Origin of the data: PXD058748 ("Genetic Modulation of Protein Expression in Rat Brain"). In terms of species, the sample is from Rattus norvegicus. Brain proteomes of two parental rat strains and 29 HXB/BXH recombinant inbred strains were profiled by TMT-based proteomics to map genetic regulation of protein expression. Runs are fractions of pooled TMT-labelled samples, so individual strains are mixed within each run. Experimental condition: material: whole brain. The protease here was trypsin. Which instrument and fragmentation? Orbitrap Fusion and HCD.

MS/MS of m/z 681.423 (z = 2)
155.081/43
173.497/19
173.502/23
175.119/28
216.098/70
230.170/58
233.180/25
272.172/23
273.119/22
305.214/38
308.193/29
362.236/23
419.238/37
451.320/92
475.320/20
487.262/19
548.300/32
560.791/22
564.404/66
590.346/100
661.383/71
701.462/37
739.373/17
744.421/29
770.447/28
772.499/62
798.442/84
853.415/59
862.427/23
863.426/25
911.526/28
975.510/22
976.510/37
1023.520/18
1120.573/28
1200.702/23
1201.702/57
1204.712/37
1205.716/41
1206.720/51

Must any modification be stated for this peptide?
Yes, the peptide carries a TMTpro tag on the N-terminus and a TMTpro tag on K7.

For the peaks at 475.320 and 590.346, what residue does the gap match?
Gap 115.026: aspartate (D), residue mass 115.027.

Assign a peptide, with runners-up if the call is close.
[+304.2071]-GLDAHLK[+304.2071]
Conf.: 98%

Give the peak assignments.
{"b3": 590.35, "y1": 451.32, "b5": 798.44, "b4": 661.38, "y2": 564.40, "y4": 772.50, "whole tag": 305.21, "y3": 701.46, "b6": 911.53, "a5": 770.45, "b1": 362.24, "b2": 475.32}

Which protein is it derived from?
Spectrin beta chain (LOC314251, A6HCB4), residues 688 to 694 (other genes whose proteins hold it: 1).

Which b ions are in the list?
b1, b2, b3, b4, b5 and b6.

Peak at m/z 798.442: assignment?
m/z 798.442 is due to b5, that is, the first 5 residues (GLDAH), charge 1+.

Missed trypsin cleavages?
Zero missed sites.